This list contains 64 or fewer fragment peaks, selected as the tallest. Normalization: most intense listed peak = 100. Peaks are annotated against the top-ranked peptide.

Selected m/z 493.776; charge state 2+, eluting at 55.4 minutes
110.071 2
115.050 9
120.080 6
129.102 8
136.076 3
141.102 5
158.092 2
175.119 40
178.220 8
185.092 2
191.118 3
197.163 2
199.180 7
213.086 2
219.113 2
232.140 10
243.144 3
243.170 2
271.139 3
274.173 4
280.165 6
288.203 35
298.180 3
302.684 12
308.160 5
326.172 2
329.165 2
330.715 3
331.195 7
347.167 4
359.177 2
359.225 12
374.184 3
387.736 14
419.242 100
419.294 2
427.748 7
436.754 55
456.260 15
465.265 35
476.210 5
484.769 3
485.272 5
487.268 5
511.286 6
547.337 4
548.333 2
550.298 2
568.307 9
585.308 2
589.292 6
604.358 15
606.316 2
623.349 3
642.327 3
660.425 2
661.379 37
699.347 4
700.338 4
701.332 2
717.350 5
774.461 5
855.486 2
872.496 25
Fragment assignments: 419.24: y3, 175.12: y1, 661.38: y4, 288.20: y2, 387.74: y5(2+), 568.31: b4, 331.20: y4(2+), 774.46: y5, 308.16: b3-H2O, 487.27: int LK(gg)M, 699.35: b5, 374.18: int K(gg)M, 484.77: precursor-H2O(2+), 550.30: b4-H2O, 158.09: y1-NH3, 185.09: a2, 326.17: b3, 213.09: b2
Possible sequences:
#1 (pyro)-QTLK(gg)MIR: very high
Modifications: cyclisation to pyroglutamate on the N-terminus and a diglycine remnant of ubiquitin on K4
Matched intensity: 46%
Measured neutral mass: 985.537 Da
Order taken from the database: Q1-T2

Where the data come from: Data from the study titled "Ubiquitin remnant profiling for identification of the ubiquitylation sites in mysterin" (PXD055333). Species: Homo sapiens. Experimental condition: strain: HEK293T; material: cells; genotype: mysterin wild type overexpression; extract: K-ε-GG ubiquitin remnant peptide enrichment. Digestion was done with trypsin. Fragmentation by HCD; spectra measured on Orbitrap Fusion Lumos.